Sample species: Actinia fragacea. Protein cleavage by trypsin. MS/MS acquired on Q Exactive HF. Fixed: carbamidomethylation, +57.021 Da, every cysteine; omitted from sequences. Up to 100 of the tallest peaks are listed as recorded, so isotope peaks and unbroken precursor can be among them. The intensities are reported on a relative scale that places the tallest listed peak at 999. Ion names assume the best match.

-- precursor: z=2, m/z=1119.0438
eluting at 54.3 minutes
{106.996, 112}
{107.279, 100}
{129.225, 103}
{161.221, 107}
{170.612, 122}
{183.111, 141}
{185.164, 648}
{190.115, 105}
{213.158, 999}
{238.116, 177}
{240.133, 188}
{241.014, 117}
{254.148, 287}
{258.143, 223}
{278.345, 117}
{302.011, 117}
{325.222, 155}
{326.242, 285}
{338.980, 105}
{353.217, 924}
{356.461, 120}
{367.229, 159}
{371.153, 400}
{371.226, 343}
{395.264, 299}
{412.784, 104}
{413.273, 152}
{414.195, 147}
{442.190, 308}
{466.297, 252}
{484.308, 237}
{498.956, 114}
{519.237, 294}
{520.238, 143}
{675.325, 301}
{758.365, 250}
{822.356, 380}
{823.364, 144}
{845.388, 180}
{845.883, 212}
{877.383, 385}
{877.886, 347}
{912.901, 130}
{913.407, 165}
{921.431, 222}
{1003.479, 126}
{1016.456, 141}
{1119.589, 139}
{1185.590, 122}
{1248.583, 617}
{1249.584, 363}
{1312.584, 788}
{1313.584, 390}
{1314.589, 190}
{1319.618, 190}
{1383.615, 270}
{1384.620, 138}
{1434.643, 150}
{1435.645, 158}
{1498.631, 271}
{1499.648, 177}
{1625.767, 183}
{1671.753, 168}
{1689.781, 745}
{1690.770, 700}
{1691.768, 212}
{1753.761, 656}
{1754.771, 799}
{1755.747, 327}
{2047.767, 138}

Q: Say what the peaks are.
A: 519.24 = y4, 675.33 = y6, 822.36 = y7, 921.43 = y8, 1312.58 = y11, 1383.62 = y12, 1498.63 = y13, 1753.76 = y16, 877.38 = y16++, 912.90 = y17++, 213.16 = b2, 326.24 = b3, 413.27 = b4, 484.31 = b5, 258.14 = y2-H2O, 758.37 = y7-CH4SO, 1248.58 = y11-CH4SO, 1319.62 = y12-CH4SO, 1434.64 = y13-CH4SO, 845.39 = y16-CH4SO++, 395.26 = b4-H2O, 466.30 = b5-H2O, 185.16 = a2, 371.15 = internal PSAD, 442.19 = internal PSADA, 520.24 = y4 M+1, 823.36 = y7 M+1, 845.88 = y16-CH4SO++ M+1, 877.89 = y16++ M+1, 913.41 = y17++ M+1, 1249.58 = y11-CH4SO M+1, 1313.58 = y11 M+1, 1314.59 = y11 M+2, 1384.62 = y12 M+1, 1435.65 = y13-CH4SO M+1, 1754.77 = y16 M+1

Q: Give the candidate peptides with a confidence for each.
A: VIISAPSADAPM(ox)FVM(ox)GVNEEK (confidence 0.99)

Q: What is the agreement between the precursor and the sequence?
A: Referenced to the computed m/z of 1119.0451, the error is -1.1 ppm.

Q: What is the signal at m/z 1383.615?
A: m/z 1383.615 is due to y12, that is, the last 12 residues (APMFVMGVNEEK), charge 1+.

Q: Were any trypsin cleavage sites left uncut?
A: The peptide contains none.